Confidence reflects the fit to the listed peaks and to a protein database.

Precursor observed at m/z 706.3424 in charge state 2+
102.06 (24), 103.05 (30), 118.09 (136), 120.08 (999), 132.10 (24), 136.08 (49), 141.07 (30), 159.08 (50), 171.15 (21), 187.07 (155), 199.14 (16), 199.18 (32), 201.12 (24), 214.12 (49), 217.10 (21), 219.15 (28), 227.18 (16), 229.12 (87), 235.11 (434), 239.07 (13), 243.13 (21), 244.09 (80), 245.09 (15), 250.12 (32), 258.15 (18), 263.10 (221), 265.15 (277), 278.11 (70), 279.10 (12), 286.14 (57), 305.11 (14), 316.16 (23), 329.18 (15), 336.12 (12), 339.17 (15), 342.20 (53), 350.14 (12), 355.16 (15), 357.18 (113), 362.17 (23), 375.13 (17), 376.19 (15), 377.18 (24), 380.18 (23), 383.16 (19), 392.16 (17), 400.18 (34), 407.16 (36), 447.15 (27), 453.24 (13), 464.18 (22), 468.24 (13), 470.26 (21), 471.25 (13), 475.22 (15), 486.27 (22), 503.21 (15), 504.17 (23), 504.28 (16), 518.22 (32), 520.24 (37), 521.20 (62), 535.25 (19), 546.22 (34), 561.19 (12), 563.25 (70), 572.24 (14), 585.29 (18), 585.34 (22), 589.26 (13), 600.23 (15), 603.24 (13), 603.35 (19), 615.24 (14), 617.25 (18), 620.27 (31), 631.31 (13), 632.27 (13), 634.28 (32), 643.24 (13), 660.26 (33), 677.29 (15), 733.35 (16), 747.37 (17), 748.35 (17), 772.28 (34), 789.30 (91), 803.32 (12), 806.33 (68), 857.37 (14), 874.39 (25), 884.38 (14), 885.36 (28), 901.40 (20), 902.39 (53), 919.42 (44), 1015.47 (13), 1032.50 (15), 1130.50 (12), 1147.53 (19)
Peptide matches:
  GEVNYNELIDFV: very strong
Mods: none
Molecular formula: C64H94N14O22
Calculated mass: 1410.6667 Da
Precursor error: +2.5 ppm
Backbone bonds with an ion: 10 of 11
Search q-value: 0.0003
From protein: Myosin-2 essential light chain-like (LOC116306524, A0A6P8J4P7)
Residues: 134-145
Neutral mass: 1410.670 Da
Matched peaks: 120.08 = Imm-F; 235.11 = internal-DF-28; 265.15 = y2; 263.10 = internal-DF; 187.07 = b2; 118.09 = y1; 357.18 = internal-NEL; 789.30 = b7-17; 229.12 = internal-EV; 244.09 = internal-NE; 563.25 = b5; 278.11 = internal-NY; 806.33 = b7; 521.20 = internal-NYNE; 286.14 = b3; 902.39 = b8-17; 342.20 = internal-LID; 159.08 = a2; 214.12 = internal-VN; 136.08 = Imm-Y; 919.42 = b8; 520.24 = internal-YNEL; 407.16 = internal-YNE; 400.18 = b4; 546.22 = b5-17; 660.26 = b6-17; 250.12 = internal-NY-28; 199.18 = internal-LI-28; 102.06 = Imm-E; 201.12 = internal-EV-28; 377.18 = internal-VNY; 362.17 = y3-18; 380.18 = y3; 243.13 = internal-EL; 470.26 = internal-NELI; 901.40 = b8-18; 535.25 = a5; 1147.53 = b10; 383.16 = b4-17; 258.15 = a3; 392.16 = internal-NYN; 227.18 = internal-LI; 245.09 = internal-NE 13C; 376.19 = internal-IDF; 677.29 = b6; 339.17 = internal-NEL-18; 1032.50 = b9; 471.25 = internal-ELID; 1015.47 = b9-17; 1130.50 = b10-17

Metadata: Source organism: Actinia fragacea. Conditions of this sample: extract: SDT buffer protein extract, trypsin digest. Protease used: trypsin. Fragmentation by HCD; spectra measured on Q Exactive HF.